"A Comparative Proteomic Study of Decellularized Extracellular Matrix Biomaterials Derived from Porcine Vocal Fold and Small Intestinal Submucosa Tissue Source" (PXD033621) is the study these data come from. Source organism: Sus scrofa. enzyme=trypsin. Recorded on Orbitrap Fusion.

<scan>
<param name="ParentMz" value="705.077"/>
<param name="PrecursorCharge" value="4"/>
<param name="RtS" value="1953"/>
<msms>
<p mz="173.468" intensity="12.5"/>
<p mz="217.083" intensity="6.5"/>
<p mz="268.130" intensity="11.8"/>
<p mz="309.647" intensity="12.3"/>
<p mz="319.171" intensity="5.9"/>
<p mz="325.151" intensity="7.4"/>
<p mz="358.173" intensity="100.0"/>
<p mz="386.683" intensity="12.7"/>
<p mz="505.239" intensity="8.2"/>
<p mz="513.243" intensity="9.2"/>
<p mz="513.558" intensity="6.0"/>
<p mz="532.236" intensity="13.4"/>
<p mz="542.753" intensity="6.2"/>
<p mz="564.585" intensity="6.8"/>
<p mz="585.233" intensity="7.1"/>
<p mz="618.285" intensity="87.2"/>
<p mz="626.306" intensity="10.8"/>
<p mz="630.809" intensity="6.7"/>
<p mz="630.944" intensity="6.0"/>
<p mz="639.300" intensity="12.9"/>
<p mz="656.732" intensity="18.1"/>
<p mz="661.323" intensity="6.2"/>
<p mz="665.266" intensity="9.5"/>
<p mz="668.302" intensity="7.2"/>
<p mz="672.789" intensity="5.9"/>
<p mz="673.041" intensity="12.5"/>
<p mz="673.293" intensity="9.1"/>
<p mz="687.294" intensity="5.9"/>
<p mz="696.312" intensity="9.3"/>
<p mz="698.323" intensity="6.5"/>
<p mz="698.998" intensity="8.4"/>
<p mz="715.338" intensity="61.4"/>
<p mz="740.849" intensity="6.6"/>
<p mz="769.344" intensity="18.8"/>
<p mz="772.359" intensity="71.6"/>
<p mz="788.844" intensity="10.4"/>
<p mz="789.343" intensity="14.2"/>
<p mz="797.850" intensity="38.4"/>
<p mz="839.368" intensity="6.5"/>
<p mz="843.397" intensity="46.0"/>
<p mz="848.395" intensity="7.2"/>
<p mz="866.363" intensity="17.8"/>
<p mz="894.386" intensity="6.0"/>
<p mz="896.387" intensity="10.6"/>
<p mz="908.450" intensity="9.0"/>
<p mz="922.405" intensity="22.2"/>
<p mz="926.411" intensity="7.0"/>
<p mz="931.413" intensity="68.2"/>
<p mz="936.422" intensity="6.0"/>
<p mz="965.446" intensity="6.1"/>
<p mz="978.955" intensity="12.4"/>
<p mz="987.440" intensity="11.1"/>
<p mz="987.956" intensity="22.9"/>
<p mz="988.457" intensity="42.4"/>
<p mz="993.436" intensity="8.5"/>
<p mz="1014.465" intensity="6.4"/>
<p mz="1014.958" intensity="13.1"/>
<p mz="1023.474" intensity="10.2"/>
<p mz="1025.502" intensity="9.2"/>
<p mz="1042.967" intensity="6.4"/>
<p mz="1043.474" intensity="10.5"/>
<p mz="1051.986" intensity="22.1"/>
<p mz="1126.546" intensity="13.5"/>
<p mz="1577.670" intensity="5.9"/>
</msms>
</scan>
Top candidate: QGPSGPSGERGPP(ox)GP(ox)M(ox)GPP(ox)GLAGPP(ox)GESGR
How sure: less likely
Measured neutral mass: 2816.279 Da
Assignments:
int. ES 217.083
int. GPP(ox) 268.130
y6²⁺ 309.647
y3 319.171
int. GPP(ox)G 325.151
y7²⁺ 358.173
y8²⁺ 386.683
y5 505.239
int. PP(ox)GP(ox)M(ox)G 585.233
y6 618.285
b14²⁺ 639.300
b8 668.302
y7 715.338
b16²⁺ 769.344
y8 772.359
b17-H2O²⁺ 788.844
b17-NH3²⁺ 789.343
b17²⁺ 797.850
y9 843.397
b19-NH3²⁺ 894.386
b20-H2O²⁺ 922.405
b20²⁺ 931.413
b10-NH3 936.422
b21-H2O²⁺ 978.955
b21²⁺ 987.956
b21²⁺ iso1 988.457
b11-NH3 993.436
b22-H2O²⁺ 1014.465
b22-NH3²⁺ 1014.958
b22²⁺ 1023.474
b23-NH3²⁺ 1043.474
b23²⁺ 1051.986
y12 1126.546
b17-NH3 1577.670